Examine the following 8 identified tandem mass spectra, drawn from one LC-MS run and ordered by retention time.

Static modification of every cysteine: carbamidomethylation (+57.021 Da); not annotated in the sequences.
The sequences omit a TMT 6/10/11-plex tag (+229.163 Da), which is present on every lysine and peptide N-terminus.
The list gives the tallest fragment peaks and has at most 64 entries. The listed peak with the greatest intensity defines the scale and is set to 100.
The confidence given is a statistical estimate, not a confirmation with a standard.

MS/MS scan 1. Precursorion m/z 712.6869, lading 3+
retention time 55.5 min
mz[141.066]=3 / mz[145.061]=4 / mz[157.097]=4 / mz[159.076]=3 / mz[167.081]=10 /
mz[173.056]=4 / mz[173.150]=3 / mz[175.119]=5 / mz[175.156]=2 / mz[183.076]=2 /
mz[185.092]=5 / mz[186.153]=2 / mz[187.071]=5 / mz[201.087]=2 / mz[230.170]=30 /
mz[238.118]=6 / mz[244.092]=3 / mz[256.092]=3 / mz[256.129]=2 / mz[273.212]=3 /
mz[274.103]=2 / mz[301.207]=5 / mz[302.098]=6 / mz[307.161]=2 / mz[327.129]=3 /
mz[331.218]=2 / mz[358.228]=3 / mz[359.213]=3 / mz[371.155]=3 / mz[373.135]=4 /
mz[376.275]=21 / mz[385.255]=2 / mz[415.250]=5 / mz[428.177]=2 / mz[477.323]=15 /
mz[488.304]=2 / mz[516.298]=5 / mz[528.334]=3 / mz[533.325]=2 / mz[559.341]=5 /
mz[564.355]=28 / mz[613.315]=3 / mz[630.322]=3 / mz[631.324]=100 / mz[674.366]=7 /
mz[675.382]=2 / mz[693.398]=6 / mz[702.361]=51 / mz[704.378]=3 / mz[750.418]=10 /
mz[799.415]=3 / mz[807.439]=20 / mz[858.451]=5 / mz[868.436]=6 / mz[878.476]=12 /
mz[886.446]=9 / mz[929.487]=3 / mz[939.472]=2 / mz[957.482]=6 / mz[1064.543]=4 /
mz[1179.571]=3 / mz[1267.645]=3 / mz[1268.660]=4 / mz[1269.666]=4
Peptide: AGGTDAPSAN[+0.9840]GEAGGESTK
Probability correct: 0.98
Cleavages seen: 17 of 18
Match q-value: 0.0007
What each peak is: {"int GT-H2O": 141.066, "int N[+0.9840]G-CO": 145.061, "int PS-CO": 157.097, "int GT": 159.076, "int PS-H2O": 167.081, "int N[+0.9840]G": 173.056, "int EA-H2O": 183.076, "int PS": 185.092, "int DA": 187.071, "int EA": 201.087, "whole tag": 230.170, "int APS-H2O": 238.118, "int AN[+0.9840]G": 244.092, "int GTD-H2O": 256.092, "int APS": 256.129, "a1": 273.212, "int GTD": 274.103, "b1": 301.207, "int N[+0.9840]GE": 302.098, "b2": 358.228, "int DAPS": 371.155, "int AN[+0.9840]GE": 373.135, "y1": 376.275, "b3": 415.250, "int PSAN[+0.9840]G": 428.177, "y2": 477.323, "a4": 488.304, "b4": 516.298, "y3": 564.355, "b5-H2O": 613.315, "b5": 631.324, "a6": 674.366, "y4-H2O": 675.382, "y4": 693.398, "b6": 702.361, "y5": 750.418, "b7": 799.415, "y6": 807.439, "a8": 858.451, "b8-H2O": 868.436, "y7": 878.476, "b8": 886.446, "a9": 929.487, "b9-H2O": 939.472, "b9": 957.482, "y9": 1064.543, "y10": 1179.571}

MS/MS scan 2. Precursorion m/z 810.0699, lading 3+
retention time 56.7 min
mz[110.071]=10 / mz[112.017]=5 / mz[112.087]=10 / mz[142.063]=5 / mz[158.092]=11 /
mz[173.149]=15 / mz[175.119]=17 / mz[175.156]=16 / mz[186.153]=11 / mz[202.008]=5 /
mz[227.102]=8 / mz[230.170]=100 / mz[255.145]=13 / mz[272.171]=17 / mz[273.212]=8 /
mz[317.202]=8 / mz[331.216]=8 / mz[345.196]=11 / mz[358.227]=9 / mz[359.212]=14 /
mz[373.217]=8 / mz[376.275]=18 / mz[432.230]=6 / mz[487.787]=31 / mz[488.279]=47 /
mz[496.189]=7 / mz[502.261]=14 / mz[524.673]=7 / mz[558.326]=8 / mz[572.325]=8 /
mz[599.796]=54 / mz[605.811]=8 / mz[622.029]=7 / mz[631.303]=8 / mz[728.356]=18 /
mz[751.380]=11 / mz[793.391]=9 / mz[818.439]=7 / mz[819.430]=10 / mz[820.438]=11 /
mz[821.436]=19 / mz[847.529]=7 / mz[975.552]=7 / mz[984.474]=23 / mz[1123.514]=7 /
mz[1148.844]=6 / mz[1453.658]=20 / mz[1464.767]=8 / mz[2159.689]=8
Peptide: Q[+0.9840]GSKDPAEGDGAQPEETPR
Probability correct: 0.95
Cleavages seen: 11 of 18
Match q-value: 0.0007
What each peak is: {"Imm-R-NH3": 112.087, "y1-NH3": 158.092, "y1": 175.119, "whole tag": 230.170, "y2-NH3": 255.145, "y2": 272.171, "a1": 331.216, "b1": 359.212, "y3": 373.217, "b5 2+": 488.279, "y4": 502.261, "b7 2+": 572.325, "y5": 631.303, "y6": 728.356, "b11 2+": 751.380, "b5": 975.552, "y9": 984.474, "y14": 1453.658}

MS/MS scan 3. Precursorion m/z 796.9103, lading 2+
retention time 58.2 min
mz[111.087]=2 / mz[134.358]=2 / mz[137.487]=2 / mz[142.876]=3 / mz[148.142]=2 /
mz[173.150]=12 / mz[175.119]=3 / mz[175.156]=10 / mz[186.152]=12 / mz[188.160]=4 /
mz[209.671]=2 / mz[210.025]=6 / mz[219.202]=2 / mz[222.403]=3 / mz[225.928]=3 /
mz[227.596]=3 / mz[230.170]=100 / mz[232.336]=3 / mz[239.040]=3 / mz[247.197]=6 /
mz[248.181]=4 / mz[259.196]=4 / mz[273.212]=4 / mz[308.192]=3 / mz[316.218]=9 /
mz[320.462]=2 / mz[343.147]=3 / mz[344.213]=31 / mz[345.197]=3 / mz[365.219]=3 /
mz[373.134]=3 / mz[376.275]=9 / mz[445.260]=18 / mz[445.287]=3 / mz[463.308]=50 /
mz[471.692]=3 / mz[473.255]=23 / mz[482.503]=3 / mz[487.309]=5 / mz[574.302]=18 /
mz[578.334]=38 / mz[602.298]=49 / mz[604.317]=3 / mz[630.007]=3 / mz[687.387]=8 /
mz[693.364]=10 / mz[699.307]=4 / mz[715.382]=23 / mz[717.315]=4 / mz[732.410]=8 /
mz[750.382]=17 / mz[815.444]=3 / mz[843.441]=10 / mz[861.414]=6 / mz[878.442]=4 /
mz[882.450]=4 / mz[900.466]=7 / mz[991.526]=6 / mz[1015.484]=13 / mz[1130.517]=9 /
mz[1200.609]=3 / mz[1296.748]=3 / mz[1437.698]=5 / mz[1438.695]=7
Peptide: NEELQGN[+0.9840]DSK
Probability correct: 0.99
Cleavages seen: 9 of 9
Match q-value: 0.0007
What each peak is: {"whole tag": 230.170, "a1": 316.218, "b1": 344.213, "y1": 376.275, "a2": 445.260, "y2": 463.308, "b2": 473.255, "a3": 574.302, "y3": 578.334, "b3": 602.298, "a4": 687.387, "y4": 693.364, "b4": 715.382, "y5": 750.382, "a5": 815.444, "b5": 843.441, "y6-NH3": 861.414, "y6": 878.442, "b6-H2O": 882.450, "b6": 900.466, "y7": 991.526, "b7": 1015.484, "b8": 1130.517}

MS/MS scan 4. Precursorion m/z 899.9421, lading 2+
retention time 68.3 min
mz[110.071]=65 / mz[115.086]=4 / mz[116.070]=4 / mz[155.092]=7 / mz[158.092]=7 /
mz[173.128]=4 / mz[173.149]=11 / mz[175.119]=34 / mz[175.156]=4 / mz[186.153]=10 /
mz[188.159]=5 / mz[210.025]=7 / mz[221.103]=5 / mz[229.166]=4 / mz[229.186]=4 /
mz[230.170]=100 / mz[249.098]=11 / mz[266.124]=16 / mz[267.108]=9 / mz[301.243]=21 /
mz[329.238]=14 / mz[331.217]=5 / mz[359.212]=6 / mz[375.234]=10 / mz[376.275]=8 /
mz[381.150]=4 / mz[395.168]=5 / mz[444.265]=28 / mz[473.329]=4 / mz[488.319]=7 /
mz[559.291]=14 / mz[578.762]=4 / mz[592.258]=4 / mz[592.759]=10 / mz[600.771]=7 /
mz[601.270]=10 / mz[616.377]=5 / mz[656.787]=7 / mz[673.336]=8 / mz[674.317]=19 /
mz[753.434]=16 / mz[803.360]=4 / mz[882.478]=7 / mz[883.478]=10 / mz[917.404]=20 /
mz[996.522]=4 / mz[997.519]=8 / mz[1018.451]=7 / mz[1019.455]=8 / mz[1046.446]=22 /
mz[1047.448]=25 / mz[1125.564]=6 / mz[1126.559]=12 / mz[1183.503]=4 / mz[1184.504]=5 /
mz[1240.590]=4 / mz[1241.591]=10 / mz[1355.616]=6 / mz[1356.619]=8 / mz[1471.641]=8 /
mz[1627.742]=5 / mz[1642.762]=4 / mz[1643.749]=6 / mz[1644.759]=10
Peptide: VDN[+0.9840]DENEHQLSLR
Probability correct: 0.99
Cleavages seen: 11 of 12
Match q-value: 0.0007
What each peak is: {"Imm-H": 110.071, "y1-NH3": 158.092, "y1": 175.119, "whole tag": 230.170, "int EH-H2O": 249.098, "int HQ": 266.124, "int EH": 267.108, "a1": 301.243, "b1": 329.238, "y3": 375.234, "int NEH": 381.150, "int EHQ": 395.168, "b2": 444.265, "y4": 488.319, "b3": 559.291, "b8 2+": 592.258, "y5": 616.377, "b4": 674.317, "y6": 753.434, "b5": 803.360, "y7": 882.478, "b6": 917.404, "y8": 996.522, "a7": 1018.451, "a7 M+1": 1019.455, "b7": 1046.446, "b7 M+1": 1047.448, "y9": 1125.564, "b8": 1183.503, "y10": 1240.590, "y11": 1355.616, "y11 M+1": 1356.619}

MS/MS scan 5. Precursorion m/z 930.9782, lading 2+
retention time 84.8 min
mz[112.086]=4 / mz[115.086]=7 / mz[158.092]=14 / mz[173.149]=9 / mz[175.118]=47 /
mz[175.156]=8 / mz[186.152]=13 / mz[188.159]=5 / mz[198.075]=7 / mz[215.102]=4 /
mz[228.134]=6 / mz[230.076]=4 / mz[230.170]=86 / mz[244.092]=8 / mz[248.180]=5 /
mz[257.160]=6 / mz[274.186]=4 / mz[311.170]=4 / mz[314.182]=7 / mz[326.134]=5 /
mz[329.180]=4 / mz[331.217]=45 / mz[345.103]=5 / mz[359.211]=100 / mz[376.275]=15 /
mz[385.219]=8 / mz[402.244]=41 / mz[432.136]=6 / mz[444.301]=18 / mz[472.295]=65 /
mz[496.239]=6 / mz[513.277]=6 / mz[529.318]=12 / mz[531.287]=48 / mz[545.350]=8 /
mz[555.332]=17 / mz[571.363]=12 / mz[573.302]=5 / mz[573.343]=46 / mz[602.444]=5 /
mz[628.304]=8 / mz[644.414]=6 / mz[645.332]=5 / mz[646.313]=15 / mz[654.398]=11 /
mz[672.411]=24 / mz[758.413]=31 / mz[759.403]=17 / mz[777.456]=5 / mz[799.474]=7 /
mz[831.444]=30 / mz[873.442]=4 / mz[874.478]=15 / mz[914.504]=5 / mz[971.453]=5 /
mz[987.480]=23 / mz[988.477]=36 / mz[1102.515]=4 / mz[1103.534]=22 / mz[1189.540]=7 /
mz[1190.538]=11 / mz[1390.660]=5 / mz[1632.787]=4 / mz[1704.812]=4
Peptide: ELTVSN[+0.9840]NDINEAGVR
Probability correct: 0.98
Cleavages seen: 13 of 14
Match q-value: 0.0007
What each peak is: {"Imm-R-NH3": 112.086, "y1-NH3": 158.092, "y1": 175.118, "int IN": 228.134, "int N[+0.9840]N": 230.076, "whole tag": 230.170, "int NE": 244.092, "y2-NH3": 257.160, "y2": 274.186, "y3-NH3": 314.182, "a1": 331.217, "int N[+0.9840]ND": 345.103, "b1": 359.211, "y4-NH3": 385.219, "y4": 402.244, "int SN[+0.9840]ND": 432.136, "a2": 444.301, "b2": 472.295, "y5-H2O": 513.277, "y5": 531.287, "a3": 545.350, "b3-H2O": 555.332, "b3": 573.343, "y6-NH3": 628.304, "a4": 644.414, "y6": 645.332, "b4-H2O": 654.398, "b4": 672.411, "y7": 758.413, "y8": 873.442, "b6": 874.478, "y9": 987.480, "y10": 1102.515, "b8": 1103.534, "y11": 1189.540}

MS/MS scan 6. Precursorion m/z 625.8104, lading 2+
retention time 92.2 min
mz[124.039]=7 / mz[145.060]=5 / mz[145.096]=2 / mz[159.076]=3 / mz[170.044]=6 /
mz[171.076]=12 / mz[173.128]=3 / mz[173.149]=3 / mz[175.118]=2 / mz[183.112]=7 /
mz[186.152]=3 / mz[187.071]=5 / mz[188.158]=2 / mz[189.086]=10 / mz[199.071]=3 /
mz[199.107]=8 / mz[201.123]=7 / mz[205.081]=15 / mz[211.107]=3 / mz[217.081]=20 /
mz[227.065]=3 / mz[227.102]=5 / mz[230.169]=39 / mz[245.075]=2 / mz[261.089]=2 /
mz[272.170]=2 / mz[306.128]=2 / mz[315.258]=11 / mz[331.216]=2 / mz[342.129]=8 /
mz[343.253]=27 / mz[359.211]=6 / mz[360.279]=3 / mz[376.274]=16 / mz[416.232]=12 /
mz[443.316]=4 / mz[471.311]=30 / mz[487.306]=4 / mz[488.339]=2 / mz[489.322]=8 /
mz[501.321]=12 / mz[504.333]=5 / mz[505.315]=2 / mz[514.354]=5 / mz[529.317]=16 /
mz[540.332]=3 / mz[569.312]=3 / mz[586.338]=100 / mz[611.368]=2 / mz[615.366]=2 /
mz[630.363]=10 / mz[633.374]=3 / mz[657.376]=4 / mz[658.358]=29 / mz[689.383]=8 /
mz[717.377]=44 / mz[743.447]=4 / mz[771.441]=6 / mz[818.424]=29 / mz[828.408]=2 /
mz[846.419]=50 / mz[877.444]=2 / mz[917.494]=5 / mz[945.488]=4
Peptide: LQN[+0.9840]MEVTDA
Probability correct: 0.99
Cleavages seen: 7 of 8
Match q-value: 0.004
What each peak is: {"int VT-CO": 173.128, "int VT-H2O": 183.112, "y2-H2O": 187.071, "int TD-CO": 189.086, "int TD-H2O": 199.071, "int VT": 201.123, "y2": 205.081, "int TD": 217.081, "whole tag": 230.169, "int ME": 261.089, "y3": 306.128, "a1": 315.258, "b1": 343.253, "a2": 443.316, "b2": 471.311, "b3-NH3": 569.312, "b3": 586.338, "a4": 689.383, "b4": 717.377, "a5": 818.424, "b5-H2O": 828.408, "b5": 846.419, "a6": 917.494, "b6": 945.488}

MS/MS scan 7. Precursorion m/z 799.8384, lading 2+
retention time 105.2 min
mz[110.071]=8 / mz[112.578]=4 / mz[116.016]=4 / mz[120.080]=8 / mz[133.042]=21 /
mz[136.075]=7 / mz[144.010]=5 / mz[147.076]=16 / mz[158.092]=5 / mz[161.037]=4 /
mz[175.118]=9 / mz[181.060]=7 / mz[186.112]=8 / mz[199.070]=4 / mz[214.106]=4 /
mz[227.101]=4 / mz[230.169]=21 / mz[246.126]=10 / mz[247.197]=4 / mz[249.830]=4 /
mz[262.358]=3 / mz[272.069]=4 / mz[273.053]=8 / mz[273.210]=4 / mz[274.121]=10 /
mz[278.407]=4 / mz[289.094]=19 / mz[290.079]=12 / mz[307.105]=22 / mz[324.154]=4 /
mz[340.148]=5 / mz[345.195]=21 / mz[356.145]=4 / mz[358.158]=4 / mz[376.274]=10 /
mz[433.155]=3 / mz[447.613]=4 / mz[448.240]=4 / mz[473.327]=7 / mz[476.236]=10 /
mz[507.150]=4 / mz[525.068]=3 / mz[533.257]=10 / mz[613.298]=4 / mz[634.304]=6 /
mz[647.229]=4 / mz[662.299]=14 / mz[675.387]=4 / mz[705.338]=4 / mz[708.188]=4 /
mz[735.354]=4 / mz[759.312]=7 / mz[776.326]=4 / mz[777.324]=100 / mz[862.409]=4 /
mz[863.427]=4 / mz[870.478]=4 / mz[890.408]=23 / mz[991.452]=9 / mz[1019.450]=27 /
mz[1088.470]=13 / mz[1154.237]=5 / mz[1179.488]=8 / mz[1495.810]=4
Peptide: DMGEDLECLCQ
Probability correct: 0.99
Cleavages seen: 10 of 10
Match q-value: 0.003
Peptide ends: one end was not made by the enzyme
What each peak is: {"Imm-C(cam)": 133.042, "y1": 147.076, "whole tag": 230.169, "int CL-CO": 246.126, "int CL": 274.121, "y2-H2O": 289.094, "y2-NH3": 290.079, "y2": 307.105, "int EDL-H2O": 340.148, "b1": 345.195, "int EDL": 358.158, "a2": 448.240, "b2": 476.236, "b3": 533.257, "a4": 634.304, "b4": 662.299, "b5-H2O": 759.312, "b5": 777.324, "a6": 862.409, "b6": 890.408, "a7": 991.452, "b7": 1019.450, "b8": 1179.488}

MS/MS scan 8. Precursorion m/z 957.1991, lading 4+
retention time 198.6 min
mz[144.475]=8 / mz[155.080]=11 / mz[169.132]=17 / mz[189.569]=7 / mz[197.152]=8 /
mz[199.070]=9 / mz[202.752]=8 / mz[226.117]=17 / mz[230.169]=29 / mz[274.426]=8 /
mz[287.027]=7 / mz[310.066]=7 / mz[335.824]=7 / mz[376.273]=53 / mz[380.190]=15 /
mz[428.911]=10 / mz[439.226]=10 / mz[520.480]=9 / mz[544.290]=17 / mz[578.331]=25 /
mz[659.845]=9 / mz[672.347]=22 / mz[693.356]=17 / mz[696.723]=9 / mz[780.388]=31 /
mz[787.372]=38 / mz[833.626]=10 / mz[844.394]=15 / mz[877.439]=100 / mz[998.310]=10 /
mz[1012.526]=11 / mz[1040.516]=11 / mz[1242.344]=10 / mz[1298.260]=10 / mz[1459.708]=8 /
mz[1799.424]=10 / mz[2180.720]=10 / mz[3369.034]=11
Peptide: NAEQN[+0.9840]GPVDGQGDNPGPQAAEQGTDTAVPSDSDK
Probability correct: 0.90
Cleavages seen: 10 of 33
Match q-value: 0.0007
What each peak is: {"int GP": 155.080, "int PQ": 226.117, "whole tag": 230.169, "y1": 376.273, "int PGPQ": 380.190, "y6 2+": 439.226, "b3": 544.290, "y3": 578.331, "b4": 672.347, "y4": 693.356, "y5": 780.388, "b5": 787.372, "b6": 844.394, "y6": 877.439, "a8": 1012.526, "b8": 1040.516}

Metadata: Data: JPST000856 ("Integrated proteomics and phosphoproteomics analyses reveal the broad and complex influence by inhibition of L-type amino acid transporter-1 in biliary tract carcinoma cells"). Material from Homo sapiens was analysed. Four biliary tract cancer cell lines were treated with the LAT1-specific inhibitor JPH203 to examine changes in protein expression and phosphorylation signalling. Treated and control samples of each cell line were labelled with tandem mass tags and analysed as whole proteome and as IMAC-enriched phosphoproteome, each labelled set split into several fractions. The enzyme used for digestion was trypsin. The instrument in this experiment was Q Exactive.